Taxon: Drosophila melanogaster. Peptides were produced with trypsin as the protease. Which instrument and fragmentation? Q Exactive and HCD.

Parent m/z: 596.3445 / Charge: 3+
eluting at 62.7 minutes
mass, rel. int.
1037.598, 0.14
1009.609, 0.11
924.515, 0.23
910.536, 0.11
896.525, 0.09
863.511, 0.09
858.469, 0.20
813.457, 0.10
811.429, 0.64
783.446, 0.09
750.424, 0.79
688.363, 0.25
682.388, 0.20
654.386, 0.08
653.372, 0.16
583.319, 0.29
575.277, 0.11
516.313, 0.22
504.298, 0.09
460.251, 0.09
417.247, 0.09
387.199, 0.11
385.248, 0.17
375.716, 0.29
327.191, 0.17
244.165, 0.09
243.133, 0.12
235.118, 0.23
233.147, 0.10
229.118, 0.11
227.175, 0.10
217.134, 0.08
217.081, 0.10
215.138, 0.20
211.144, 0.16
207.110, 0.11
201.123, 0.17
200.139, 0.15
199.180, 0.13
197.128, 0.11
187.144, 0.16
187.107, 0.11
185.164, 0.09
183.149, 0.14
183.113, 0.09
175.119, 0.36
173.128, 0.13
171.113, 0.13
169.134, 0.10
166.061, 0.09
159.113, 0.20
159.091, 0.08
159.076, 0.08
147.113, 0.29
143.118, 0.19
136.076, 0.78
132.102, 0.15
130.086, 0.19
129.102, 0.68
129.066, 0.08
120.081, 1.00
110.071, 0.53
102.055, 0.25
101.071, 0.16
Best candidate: RTEPVVEILPHVIER, almost certain
Formula: C80H135N23O23
Precursor mass error: +0.9 ppm
Share of listed intensity explained: 37%
Bonds covered: 10 of 14
Protein match: Dynactin subunit 2 (DCTN2-p50, Q7K2D2)
Position in protein: 295-309
Taxon: Drosophila melanogaster
Explained peaks:
imm(E) 102.055
imm(H) 110.071
y1 175.119
y5++ 327.191
y6++ 375.716
b3 387.199
y3 417.247
y4 516.313
b5 583.319
y5 653.372
b6 682.388
y6 750.424
b7 811.429
y7 863.511
a8 896.525
b8 924.515
a9 1009.609
b9 1037.598